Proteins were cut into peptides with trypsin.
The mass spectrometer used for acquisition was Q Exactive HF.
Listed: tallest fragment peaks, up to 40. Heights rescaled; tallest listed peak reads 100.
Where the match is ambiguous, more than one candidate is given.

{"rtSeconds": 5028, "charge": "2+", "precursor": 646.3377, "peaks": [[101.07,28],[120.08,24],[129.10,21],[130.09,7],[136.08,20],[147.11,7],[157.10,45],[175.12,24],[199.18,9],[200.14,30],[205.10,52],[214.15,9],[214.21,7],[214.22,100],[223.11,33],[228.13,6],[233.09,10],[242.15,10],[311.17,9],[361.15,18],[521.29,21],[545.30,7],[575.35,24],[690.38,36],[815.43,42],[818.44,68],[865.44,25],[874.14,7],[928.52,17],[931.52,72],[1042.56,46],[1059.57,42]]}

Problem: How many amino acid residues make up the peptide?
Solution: It has 11 residues.

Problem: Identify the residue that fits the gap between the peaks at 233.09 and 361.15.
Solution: A gap of 128.06 fits glutamine (Q), residue mass 128.06.

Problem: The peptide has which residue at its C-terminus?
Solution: Residue: arginine (R).

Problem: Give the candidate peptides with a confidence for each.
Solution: TMQLQDTSLVR
Certainty: very strong, 99%

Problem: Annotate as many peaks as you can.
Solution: 101.07 = imm Q | 175.12 = y1 | 205.10 = a2 | 214.15 = int(QL-CO) | 233.09 = b2 | 242.15 = int(QL) | 361.15 = b3 | 521.29 = y9-H2O^2 | 575.35 = y5 | 690.38 = y6 | 818.44 = y7 | 931.52 = y8 | 1042.56 = y9-NH3 | 1059.57 = y9

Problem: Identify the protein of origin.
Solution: Large ribosomal subunit protein uL29 (rpmC, B9L6M5, Nautilia profundicola), residues 39 to 49.

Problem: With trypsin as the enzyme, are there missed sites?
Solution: No missed cleavages.